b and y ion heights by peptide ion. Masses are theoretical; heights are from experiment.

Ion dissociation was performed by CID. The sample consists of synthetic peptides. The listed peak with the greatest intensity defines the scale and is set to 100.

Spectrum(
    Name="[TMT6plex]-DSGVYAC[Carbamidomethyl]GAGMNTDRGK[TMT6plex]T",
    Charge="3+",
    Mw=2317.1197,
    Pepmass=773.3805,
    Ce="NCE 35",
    MZ=np.array([345.1971,403.2401,432.2292,453.7639,477.3234,489.2506,510.7854,534.3448,576.3057,588.3190,604.8164,640.3350,668.8456,690.4460,748.8610,751.3824,784.3796,805.4730,822.4195,865.9112,892.8983,906.5206,915.4454,921.4091,943.9562,982.4501,987.4722,1020.5635,1039.4716,1110.5087,1167.5302,1208.6255,1279.6626,1298.5707,1336.6841,1412.6136,1496.7147,1628.6882]),
    RelativeIntensity=np.array([77.6,3.4,8.6,3.4,3.4,15.5,5.2,24.1,3.4,39.6,10.3,8.6,12.1,17.2,15.5,39.6,13.8,3.4,24.1,46.6,17.2,5.2,10.3,3.4,29.3,12.1,100.0,5.2,8.6,12.1,12.1,5.2,1.7,8.6,5.2,3.4,3.4,25.9]),
    assignment=["b1","y5(2+)","b2","y6(2+)","y2","b3","y7(2+)","y3","y8(2+)","b4","y9(2+)","y10(2+)","y11(2+)","y4","y12(2+)","b5","y13(2+)","y5","b6","y14(2+)","b15(2+)","y6","y15(2+)","b16(2+)","y16(2+)","b7","y17(2+)","y7","b8","b9","b10","y9","y10","b11","y11","b12","y12","b14"]
)

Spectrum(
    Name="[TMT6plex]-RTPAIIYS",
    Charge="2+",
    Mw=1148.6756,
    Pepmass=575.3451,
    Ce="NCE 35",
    MZ=np.array([269.1132,384.7501,441.2921,487.3190,495.2813,522.8238,566.3184,584.3718,768.4929,881.5770]),
    RelativeIntensity=np.array([10.0,8.0,37.0,2.0,1.0,100.0,43.0,1.0,6.0,29.0]),
    assignment=["y2","b5(2+)","b6(2+)","b2","y4","b7(2+)","y5","b3","b5","b6"]
)

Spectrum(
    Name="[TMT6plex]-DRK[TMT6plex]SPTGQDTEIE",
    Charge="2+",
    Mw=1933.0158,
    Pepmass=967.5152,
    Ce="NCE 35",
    MZ=np.array([345.1971,501.2982,572.3480,600.8587,664.8880,722.4014,772.9253,795.4202,837.4466,858.5562,893.9886,945.5882,989.4422,1042.6410,1076.4742,1143.6886,1200.7101,1328.7687,1433.7322,1443.7957,1589.8333]),
    RelativeIntensity=np.array([8.0,3.0,3.0,2.0,25.0,95.0,6.0,75.0,100.0,4.0,43.0,14.0,3.0,1.0,2.0,2.0,2.0,1.0,3.0,2.0,5.0]),
    assignment=["b1","b2","b6(2+)","b7(2+)","b8(2+)","b9(2+)","b10(2+)","y12(2+)","b11(2+)","b3","b12(2+)","b4","y9","b5","y10","b6","b7","b8","y11","b9","y12"]
)

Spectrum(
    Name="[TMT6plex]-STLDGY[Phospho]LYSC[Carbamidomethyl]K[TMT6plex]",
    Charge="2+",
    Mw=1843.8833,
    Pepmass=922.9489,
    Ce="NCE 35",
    MZ=np.array([317.2022,376.2757,418.2499,531.3340,536.3064,623.3384,646.3609,657.7856,703.3824,714.3276,764.8514,786.4017,899.4858,946.4120,1059.4961,1142.5155,1199.5370,1222.5594,1309.5914,1314.5638,1427.6479,1469.6221,1528.6956]),
    RelativeIntensity=np.array([6.0,24.0,9.0,8.0,11.0,17.0,100.0,1.0,5.0,2.0,1.0,13.0,21.0,8.0,5.0,6.0,89.0,10.0,2.0,15.0,10.0,9.0,5.0]),
    assignment=["b1","y1","b2","b3","y2","y3","b4","y8(2+)","b5","y9(2+)","y10(2+)","y4","y5","b6","b7","y6","y7","b8","b9","y8","y9","b10","y10"]
)

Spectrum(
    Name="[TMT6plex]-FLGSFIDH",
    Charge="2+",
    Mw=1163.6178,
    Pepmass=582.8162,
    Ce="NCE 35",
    MZ=np.array([271.1037,377.2386,384.1878,490.3227,531.2562,547.3442,618.2882,634.3762,675.3097,781.4446,788.3937,894.5287,1009.5556]),
    RelativeIntensity=np.array([24.0,6.0,5.0,7.0,3.0,5.0,2.0,11.0,3.0,37.0,3.0,51.0,100.0]),
    assignment=["y2","b1","y3","b2","y4","b3","y5","b4","y6","b5","y7","b6","b7"]
)

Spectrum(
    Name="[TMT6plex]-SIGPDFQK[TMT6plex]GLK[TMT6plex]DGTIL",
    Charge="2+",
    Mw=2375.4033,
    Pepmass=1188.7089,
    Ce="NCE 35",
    MZ=np.array([430.2863,487.3078,584.3605,666.3898,699.3875,765.9846,839.5188,846.4559,875.5400,930.0715,945.5587,974.5145,987.5850,988.6240,1016.0957,1030.6115,1045.6455,1066.6196,1123.1616,1331.7723,1388.7938,1402.9033,1501.8779,1678.0304,1890.1101,1947.1316]),
    RelativeIntensity=np.array([4.0,2.0,1.0,1.0,23.0,1.0,11.0,5.0,6.0,9.0,7.0,12.0,100.0,4.0,5.0,11.0,7.0,13.0,21.0,5.0,2.0,3.0,3.0,10.0,1.0,3.0]),
    assignment=["b2","b3","b4","b8(2+)","b5","y10(2+)","y11(2+)","b6","y6","b11(2+)","y13(2+)","b7","b12(2+)","y7","b13(2+)","y15(2+)","y8","b14(2+)","b15(2+)","b8","b9","y9","b10","y11","y13","y14"]
)

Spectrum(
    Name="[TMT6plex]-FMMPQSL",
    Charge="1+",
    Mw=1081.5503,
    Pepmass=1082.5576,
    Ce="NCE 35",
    MZ=np.array([377.2386,444.2453,508.2791,575.2858,639.3196,736.3724,864.4309,951.4630]),
    RelativeIntensity=np.array([19.0,6.0,50.0,3.0,100.0,3.0,20.0,21.0]),
    assignment=["b1","y4","b2","y5","b3","b4","b5","b6"]
)